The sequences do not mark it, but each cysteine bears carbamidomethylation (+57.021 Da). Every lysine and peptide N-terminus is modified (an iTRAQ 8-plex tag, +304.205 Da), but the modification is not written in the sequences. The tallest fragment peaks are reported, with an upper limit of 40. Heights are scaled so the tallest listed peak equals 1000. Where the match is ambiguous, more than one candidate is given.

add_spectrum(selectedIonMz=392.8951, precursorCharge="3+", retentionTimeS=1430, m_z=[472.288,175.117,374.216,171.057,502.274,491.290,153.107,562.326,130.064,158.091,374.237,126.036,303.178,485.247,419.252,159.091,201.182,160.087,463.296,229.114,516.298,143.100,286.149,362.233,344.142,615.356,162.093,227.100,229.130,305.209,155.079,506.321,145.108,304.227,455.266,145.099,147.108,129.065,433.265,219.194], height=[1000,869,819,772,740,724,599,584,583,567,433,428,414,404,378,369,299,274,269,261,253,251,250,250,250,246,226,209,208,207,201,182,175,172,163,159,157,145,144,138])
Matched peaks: internal AG (129.065) | y1-NH3+ (158.091) | imm(W) (159.091) | y1+ (175.117) | y2-NH3+ (229.130) | y3-NH3+ (286.149) | y3+ (303.178) | y4+ (374.216) | a1+ (463.296) | y5-NH3+ (485.247) | b1+ (491.290) | y5+ (502.274) | b2+ (562.326) | y6+ (615.356)
Best match: WALQAGAR
Chance of being right: 99%
Molecular formula: C46[13C]7H85N16[15N]O13 | Mass error: -7.1 ppm | Matched intensity: 45% | Observed mass: 1175.663 Da | Residues the ladder does not order: G6-A7

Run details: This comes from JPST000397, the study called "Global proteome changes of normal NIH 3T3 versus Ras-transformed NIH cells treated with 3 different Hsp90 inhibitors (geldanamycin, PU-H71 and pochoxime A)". The sample was prepared from Mus musculus. The sample: material: cultured fibroblast cells; time: 24 h treatment; medium: DMEM with 10% fetal bovine serum; mixed in run: normal NIH-3T3 and Ras-transformed NIH-3T3 cells treated with vehicle (DMSO), geldanamycin, PU-H71 or pochoxime A. The digesting enzyme was trypsin. Instrument | TripleTOF 5600.